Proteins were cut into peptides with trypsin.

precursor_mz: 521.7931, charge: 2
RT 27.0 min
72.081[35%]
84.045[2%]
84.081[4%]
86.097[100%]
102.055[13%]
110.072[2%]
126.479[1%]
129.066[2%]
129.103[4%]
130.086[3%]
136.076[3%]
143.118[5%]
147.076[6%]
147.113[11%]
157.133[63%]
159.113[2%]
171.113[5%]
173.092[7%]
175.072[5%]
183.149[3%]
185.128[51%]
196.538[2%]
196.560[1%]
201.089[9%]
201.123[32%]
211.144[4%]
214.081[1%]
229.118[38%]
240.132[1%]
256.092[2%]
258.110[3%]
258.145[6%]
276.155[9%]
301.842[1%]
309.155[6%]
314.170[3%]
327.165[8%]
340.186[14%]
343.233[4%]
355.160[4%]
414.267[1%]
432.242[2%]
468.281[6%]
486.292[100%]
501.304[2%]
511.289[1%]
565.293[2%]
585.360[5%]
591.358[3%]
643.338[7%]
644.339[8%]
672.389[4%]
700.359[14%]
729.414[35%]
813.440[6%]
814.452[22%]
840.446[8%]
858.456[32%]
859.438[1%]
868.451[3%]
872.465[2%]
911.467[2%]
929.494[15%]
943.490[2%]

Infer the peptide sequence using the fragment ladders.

From precursor m/z 521.7931 and charge 2+, the neutral mass comes to 1041.572 Da.

y fragments, read from the C-terminus, starting with one water and one proton (19.018):
y1 147.113: +128.095 = K
y2 276.155: +129.042 = E
y4 486.292: +210.137 = a gap that could be L/I + P
y5 585.360: +99.068 = V
y6 672.389: +87.029 = S
y7 729.414: +57.025 = G
y8 858.456: +129.042 = E
y9 929.494: +71.038 = A
Intact peptide (MH+) less the final y ion: 113.08 = L/I

We read the b series from the N-terminus, starting from a proton (1.007):
b2 185.128: +184.121 = a gap that could be A + L/I
b3 314.170: +129.042 = E

So far the sequence reads LAEGSV[gap 210.137]EK, with masses in place of the unread parts. L stands for leucine or isoleucine, which have the same mass.

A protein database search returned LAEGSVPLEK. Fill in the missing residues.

PL accounts for the 210.137 gap (calc. 210.137).
Whole peptide: calculated 1041.571 Da, measured 1041.572.

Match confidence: 99%
Assigned peaks:
immonium L/I	86.10
y4	486.29
a2	157.13
b2	185.13
immonium V	72.08
y7	729.41
y8	858.46
y9	929.49
internal PLE	340.19
immonium E	102.06
y1	147.11
internal AE	201.09
y2	276.16
y8-H2O	840.45
internal AE-CO	173.09
y2-H2O	258.15
y4-H2O	468.28
y5	585.36
internal PL	211.14
y6	672.39
immonium K-NH3	84.08
y1-H2O	129.10
y1-NH3	130.09
b3	314.17
internal AEG	258.11
internal PL-CO	183.15
immonium E-H2O	84.05